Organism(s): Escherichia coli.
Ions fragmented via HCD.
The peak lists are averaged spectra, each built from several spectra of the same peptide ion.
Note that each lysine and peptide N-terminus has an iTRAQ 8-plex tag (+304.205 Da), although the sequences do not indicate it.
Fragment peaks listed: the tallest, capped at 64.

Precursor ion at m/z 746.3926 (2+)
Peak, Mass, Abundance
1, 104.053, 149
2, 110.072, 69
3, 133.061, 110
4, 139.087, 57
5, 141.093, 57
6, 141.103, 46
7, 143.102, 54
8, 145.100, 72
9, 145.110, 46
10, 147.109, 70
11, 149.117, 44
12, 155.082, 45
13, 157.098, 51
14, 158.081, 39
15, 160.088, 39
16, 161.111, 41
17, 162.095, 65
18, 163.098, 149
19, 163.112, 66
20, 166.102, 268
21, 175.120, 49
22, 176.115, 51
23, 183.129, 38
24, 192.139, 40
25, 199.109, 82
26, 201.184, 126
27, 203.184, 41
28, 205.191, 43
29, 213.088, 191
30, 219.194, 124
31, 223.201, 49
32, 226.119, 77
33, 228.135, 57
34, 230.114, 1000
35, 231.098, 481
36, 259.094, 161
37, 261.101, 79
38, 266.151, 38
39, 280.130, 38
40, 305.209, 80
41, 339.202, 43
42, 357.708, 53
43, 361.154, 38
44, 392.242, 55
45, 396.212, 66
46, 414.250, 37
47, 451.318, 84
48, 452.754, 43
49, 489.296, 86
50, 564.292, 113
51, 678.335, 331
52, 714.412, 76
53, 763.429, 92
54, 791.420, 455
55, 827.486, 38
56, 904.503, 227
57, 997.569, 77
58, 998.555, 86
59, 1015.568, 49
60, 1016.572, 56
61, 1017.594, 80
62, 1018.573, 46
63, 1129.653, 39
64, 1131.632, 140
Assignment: SGDNIILNMPN
Posterior probability: 0.99
Protein match: Probable lipoprotein YiaD (yiaD, P37665)
Protein's organism: Escherichia coli
Residues the ladder does not order: G2-D3
Matched peaks:
y1 +N 133.06
y2 +P 230.11
y3 +M 361.15
b1 +S 392.24
b3 +GD 564.29
b4 +N 678.34
b5 +I 791.42
b6 +I 904.50
b7 +L 1017.59
b8 +N 1131.63
y2-17 213.09
a5 763.43
NI internal 228.14
Imm-M 104.05
intact tag 305.21